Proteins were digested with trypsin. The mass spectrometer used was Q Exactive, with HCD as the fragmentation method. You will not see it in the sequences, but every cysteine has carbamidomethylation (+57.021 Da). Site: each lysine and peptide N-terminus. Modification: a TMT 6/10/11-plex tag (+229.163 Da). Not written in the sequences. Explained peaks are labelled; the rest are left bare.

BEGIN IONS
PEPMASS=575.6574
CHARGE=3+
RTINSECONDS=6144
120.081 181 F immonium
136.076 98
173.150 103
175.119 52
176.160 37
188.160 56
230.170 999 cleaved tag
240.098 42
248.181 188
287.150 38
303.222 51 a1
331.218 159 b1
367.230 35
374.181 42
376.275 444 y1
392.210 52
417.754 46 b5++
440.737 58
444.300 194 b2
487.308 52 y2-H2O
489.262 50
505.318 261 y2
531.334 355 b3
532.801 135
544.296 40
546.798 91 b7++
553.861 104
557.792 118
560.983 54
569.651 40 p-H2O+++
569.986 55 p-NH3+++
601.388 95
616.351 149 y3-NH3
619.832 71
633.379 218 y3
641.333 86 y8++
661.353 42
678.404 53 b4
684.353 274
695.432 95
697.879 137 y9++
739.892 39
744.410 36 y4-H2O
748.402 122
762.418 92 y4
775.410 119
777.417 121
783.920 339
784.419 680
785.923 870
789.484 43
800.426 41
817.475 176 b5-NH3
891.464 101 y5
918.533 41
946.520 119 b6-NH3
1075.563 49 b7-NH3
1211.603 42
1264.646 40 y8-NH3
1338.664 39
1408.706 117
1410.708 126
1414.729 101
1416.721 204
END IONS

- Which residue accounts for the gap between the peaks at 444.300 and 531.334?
  The residue mass of serine (S) is 87.032, which matches the gap of 87.034.

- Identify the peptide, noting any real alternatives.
  TISFREEQEK
Match confidence: almost certain, 99%